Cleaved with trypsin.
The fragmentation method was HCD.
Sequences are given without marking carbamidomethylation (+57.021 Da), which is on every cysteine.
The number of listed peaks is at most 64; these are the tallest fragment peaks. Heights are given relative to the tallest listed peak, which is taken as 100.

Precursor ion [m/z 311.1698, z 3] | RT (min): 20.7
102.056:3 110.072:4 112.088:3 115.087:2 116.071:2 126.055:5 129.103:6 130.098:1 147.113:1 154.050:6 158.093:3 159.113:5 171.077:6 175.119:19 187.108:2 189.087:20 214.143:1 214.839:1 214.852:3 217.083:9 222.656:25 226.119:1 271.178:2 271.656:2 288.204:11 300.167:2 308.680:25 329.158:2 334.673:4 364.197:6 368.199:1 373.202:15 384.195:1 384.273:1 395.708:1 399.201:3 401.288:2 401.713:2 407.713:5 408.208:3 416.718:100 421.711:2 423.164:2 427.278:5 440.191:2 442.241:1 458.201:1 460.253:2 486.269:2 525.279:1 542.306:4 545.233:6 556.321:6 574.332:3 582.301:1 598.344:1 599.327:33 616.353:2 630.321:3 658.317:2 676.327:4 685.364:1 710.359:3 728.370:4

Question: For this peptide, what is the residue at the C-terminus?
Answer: R, arginine.

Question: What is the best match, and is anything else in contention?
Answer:
#1 VSEGDRLR	99%

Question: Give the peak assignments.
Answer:
mz,ion
416.718,y7^2
599.327,y5-17
222.656,y3^2
308.680,y5^2
189.087,internal SE-28
175.119,y1
373.202,y6^2
288.204,y2
217.083,internal SE
364.197,y6-18^2
427.278,y3-17
159.113,a2
407.713,y7-18^2
542.306,y4-17
728.370,y6-17
112.088,Imm-R-17
408.208,y7-17^2
158.093,y1-17
102.056,Imm-E
271.656,y4-17^2
616.353,y5
300.167,y5-17^2
187.108,b2
329.158,internal GDR
271.178,y2-17
214.143,y3-17^2
598.344,y5-18
442.241,internal GDRL
458.201,internal EGDR

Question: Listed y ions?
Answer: y1, y2, y3, y5, y6 and y7.

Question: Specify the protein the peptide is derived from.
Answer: Myosin-10 (MYH10, P35580, Homo sapiens), residues 1268 to 1275.